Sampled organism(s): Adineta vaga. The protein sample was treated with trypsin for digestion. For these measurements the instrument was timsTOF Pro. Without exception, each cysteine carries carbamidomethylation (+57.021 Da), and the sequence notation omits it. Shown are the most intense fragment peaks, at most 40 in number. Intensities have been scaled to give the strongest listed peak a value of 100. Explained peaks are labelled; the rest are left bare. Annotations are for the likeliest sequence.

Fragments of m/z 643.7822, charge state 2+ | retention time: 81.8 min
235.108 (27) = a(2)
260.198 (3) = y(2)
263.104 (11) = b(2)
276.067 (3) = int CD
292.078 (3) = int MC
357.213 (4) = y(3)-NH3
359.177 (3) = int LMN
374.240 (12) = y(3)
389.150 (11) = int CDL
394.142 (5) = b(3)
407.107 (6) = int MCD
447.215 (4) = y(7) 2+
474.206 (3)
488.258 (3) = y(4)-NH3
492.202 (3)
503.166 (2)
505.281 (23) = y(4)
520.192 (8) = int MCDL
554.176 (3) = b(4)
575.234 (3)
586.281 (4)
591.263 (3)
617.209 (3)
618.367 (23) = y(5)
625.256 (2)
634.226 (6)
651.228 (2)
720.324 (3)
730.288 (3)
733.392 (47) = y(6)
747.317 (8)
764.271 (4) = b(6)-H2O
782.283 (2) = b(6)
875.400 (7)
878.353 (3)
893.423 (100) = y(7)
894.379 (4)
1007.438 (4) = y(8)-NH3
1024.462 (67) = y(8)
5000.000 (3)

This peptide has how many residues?
Its length is 10 residues.

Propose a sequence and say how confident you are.
DFMCDLMNLK (99%)